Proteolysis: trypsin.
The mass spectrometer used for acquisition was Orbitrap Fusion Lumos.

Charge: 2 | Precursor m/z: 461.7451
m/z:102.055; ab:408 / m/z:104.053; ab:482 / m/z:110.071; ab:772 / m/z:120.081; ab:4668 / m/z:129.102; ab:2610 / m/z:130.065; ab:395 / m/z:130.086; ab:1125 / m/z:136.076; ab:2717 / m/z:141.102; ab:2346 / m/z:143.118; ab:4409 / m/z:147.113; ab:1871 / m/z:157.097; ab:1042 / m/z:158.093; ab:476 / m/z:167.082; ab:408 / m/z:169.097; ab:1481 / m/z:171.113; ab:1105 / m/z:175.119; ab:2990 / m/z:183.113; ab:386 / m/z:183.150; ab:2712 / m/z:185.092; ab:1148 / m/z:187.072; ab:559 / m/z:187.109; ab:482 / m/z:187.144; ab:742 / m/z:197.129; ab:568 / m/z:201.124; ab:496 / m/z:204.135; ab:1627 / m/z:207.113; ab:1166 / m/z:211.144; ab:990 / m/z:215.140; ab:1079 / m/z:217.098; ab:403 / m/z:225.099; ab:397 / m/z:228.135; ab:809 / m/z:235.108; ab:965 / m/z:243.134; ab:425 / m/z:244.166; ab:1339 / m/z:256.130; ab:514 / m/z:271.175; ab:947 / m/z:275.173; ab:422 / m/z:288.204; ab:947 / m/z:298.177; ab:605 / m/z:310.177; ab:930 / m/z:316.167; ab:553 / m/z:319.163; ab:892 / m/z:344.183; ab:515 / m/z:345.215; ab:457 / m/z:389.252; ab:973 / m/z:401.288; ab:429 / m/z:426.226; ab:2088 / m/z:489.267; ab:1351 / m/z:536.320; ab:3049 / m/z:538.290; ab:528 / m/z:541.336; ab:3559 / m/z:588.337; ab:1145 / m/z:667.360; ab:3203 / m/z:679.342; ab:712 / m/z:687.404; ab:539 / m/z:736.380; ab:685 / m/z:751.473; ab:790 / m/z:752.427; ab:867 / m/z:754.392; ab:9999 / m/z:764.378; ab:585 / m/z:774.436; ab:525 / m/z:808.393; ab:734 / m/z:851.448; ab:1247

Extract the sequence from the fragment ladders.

With a charge of 2+, the precursor at m/z 461.7451 amounts to 921.476 Da as a neutral molecule.

y series, read from the C-terminus, beginning at water plus a proton (19.018):
y1 175.119: +156.101 = R
y2 288.204: +113.085 = L/I
y3 389.252: +101.048 = T
y4 536.320: +147.068 = F
y5 667.360: +131.040 = M
y6 754.392: +87.032 = S
y7 851.448: +97.056 = P
From the last y ion to the intact peptide (MH+): 71.03 = A

Reading from the N-terminal end, the b series starts at a proton (1.007):
b2 169.097: +168.090 = tentatively A + P, order unknown
b3 256.130: +87.033 = S

The peptide assignment is APSMFTIR, for which the calculated mass is 921.474 Da. The masses do not tell L from I, so that choice is not read from the ladders.

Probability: 0.99
Fragment ions: 104.05 Imm-M, 120.08 Imm-F, 141.10 a2, 157.10 internal-PS-CO, 158.09 y1-NH3, 167.08 internal-PS-H2O, 169.10 b2, 175.12 y1, 185.09 internal-PS, 187.14 internal-TI-CO, 197.13 internal-TI-H2O, 215.14 internal-TI, 228.14 a3, 256.13 b3, 271.18 y2-NH3, 288.20 y2, 389.25 y3, 426.23 y7++, 536.32 y4, 667.36 y5, 736.38 y6-H2O, 754.39 y6, 851.45 y7